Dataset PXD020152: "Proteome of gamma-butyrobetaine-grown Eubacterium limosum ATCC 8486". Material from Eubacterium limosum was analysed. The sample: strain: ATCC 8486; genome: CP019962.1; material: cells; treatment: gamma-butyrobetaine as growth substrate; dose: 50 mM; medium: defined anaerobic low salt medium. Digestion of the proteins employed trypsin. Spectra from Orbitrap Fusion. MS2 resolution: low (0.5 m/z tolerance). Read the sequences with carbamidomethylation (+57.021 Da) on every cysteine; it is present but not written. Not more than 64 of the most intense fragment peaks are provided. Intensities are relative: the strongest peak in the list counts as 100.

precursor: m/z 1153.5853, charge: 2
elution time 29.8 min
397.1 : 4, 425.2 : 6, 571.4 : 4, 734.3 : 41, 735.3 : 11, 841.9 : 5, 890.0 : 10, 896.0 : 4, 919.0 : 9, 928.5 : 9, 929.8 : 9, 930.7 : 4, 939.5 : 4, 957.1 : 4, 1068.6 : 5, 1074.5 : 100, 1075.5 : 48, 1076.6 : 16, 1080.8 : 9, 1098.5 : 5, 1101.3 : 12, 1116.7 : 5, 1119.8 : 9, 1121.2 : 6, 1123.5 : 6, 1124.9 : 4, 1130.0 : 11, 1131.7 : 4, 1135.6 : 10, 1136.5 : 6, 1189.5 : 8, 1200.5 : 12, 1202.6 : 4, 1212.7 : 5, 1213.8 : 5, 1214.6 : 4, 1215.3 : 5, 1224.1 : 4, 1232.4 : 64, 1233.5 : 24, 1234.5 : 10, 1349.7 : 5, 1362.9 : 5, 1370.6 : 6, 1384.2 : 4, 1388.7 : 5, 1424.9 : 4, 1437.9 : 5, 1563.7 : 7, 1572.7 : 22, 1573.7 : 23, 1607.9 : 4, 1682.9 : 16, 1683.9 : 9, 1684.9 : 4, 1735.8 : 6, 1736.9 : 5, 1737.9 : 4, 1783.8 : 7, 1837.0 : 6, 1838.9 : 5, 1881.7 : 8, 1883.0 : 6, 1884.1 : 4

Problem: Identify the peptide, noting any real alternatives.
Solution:
1) LGVTVTGDTLCDPKDPIVYDK (very strong)

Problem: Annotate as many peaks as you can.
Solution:
m/z 1074.5: y(9)
m/z 1232.4: b(12)
m/z 1075.5: y(9) isotope
m/z 734.3: y(6)
m/z 1233.5: b(12) isotope
m/z 1573.7: b(15) isotope
m/z 1572.7: b(15)
m/z 735.3: y(6) isotope
m/z 1080.8: b(20) 2+
m/z 919.0: y(16) 2+
m/z 1881.7: b(18)
m/z 1189.5: y(10)
m/z 1563.7: y(13)
m/z 1837.0: y(16)
m/z 425.2: y(3)
m/z 1735.8: y(15)
m/z 1349.7: y(11)
m/z 1736.9: y(15) isotope
m/z 1068.6: y(19) 2+
m/z 939.5: b(10)-H2O
m/z 571.4: b(6)

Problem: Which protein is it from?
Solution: Elongation factor G (fusA, A0AAC9QUZ2), residues 375 to 395; the same sequence is also encoded elsewhere (other genes: 1).